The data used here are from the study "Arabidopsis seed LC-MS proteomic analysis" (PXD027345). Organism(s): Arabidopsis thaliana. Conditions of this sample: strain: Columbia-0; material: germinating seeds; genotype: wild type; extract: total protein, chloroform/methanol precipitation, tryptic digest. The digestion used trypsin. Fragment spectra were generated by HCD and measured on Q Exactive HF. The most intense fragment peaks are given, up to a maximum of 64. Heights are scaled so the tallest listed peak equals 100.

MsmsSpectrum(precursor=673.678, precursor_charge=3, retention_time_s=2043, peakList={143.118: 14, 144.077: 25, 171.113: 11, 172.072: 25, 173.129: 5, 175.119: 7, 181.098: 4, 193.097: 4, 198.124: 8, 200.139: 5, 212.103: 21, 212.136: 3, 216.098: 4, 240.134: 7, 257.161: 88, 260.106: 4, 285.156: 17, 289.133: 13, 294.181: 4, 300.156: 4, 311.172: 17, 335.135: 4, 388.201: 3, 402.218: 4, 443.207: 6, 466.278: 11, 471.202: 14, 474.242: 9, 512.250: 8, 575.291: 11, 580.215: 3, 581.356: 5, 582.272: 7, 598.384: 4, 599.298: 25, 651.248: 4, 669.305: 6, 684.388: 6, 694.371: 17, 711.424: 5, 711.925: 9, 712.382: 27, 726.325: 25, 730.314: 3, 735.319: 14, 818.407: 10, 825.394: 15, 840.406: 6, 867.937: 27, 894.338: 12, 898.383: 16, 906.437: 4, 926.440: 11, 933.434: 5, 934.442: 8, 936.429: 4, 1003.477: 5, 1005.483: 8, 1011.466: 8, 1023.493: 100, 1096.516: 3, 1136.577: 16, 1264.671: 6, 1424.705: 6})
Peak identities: 1023.493 = y9, 257.161 = a2, 712.382 = PNVC[+57.0215]KI internal, 867.937 = y15^2, 726.325 = y6, 599.298 = PNVC[+57.0215]K internal, 172.072 = b1, 144.077 = a1, 212.103 = PN internal, 285.156 = b2, 311.172 = PNV internal, 1136.577 = y10, 825.394 = y7, 471.202 = PNVC[+57.0215] internal, 289.133 = C[+57.0215]K internal, 926.440 = y8, 512.250 = y9^2, 1005.483 = y9-H2O, 582.272 = y4, 1424.705 = y12, 1264.671 = y11, 669.305 = y5, 260.106 = VC[+57.0215] internal, 402.218 = C[+57.0215]KI internal, 294.181 = y2, 388.201 = VC[+57.0215]K internal
Best match: [+57.0215]-NLPNVC[+57.0215]KIPTVGSC[+57.0215]QFK (good)
Modified residues: carbamidomethylation on the N-terminus, carbamidomethylation on C6 and carbamidomethylation on C14
Monoisotopic mass: 2018.0078 Da
Explained intensity: 66%
Cleavages seen: 12 of 16
Protein's organism: Arabidopsis thaliana
Observed mass: 2018.012 Da
Order taken from the database: P3-V5, C14-Q15, F16-K17